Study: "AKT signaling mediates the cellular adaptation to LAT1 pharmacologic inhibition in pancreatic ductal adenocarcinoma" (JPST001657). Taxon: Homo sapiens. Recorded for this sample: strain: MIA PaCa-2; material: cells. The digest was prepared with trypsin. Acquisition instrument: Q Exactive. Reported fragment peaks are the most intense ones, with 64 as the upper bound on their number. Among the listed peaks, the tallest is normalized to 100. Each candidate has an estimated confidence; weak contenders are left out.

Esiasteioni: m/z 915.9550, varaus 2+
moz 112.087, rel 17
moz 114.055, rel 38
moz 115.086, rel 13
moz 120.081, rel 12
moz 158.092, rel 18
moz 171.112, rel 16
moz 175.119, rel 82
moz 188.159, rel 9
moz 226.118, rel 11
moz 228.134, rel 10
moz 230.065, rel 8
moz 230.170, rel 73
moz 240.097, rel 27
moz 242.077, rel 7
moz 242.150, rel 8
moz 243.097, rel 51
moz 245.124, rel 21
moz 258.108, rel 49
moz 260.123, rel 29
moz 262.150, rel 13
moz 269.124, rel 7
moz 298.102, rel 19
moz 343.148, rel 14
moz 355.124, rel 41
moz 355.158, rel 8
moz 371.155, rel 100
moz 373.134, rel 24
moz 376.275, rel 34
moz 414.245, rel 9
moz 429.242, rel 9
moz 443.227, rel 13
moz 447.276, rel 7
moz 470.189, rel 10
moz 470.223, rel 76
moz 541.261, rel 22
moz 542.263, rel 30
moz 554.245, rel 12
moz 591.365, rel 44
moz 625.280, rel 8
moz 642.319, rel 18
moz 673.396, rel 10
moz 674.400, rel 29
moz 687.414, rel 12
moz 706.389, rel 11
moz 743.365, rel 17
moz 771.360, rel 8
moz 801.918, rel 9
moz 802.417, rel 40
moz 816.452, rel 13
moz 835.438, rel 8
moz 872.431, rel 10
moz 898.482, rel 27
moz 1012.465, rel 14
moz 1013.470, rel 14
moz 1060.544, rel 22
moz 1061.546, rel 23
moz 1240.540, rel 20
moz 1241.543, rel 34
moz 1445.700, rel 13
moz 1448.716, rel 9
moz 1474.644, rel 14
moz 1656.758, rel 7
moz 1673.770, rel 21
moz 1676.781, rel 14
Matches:
- (+42.01)-ADSGLREPQEDSQK(+229.16) | 99%
Molecular formula: C72[13C]4H124N21[15N]O30; Error: -0.2 ppm; Share of listed intensity explained: 32%; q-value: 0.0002; Protein: Torsin-1A-interacting protein 2 (TOR1AIP2, Q8NFQ8); Location: 2-15; Order taken from the database: S3-G4, L5-R6, P8-Q9, S12-Q13
Marked peaks: 376.275 -> y1, 591.365 -> y3, 706.389 -> y4, 835.438 -> y5, 1060.544 -> y7, 801.918 -> y12++, 114.055 -> b1, 373.134 -> b4, 642.319 -> b6, 771.360 -> b7, 1240.540 -> b11, 298.102 -> b3-H2O, 355.124 -> b4-H2O, 743.365 -> a7, 355.158 -> internal EPQ, 414.245 -> internal SGLR, 470.189 -> internal PQED, 112.087 -> imm(R-NH3), 230.170 -> intact tag, 1061.546 -> y7 isotope